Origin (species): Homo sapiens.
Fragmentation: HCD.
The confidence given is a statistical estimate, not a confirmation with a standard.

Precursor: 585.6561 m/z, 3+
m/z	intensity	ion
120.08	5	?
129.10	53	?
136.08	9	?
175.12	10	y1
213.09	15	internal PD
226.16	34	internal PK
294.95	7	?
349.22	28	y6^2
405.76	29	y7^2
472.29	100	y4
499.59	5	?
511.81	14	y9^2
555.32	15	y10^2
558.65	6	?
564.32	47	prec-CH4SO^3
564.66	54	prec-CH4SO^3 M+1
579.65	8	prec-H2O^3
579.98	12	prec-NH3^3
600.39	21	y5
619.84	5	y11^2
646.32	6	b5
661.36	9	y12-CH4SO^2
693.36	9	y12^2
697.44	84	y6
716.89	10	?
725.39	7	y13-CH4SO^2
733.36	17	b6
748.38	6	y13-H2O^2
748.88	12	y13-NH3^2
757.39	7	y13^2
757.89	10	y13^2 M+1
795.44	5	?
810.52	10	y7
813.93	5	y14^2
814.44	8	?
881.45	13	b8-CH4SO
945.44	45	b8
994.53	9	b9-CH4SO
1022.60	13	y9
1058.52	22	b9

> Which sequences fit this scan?
KLQM[Oxidation]ESPDLPKPLSR 99%

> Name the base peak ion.
Peak at m/z 472.29, assigned y4: the last 4 residues (PLSR), charge 1+.

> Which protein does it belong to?
Cyclin-dependent kinase 18 (CDK18, Q07002), residues 112 to 126.

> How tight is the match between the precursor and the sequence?
A theoretical m/z of 585.6538 puts the error at +3.9 ppm.

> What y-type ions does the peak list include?
y1, y4, y5, y6, y7, y9, y10, y11, y12, y13 and y14.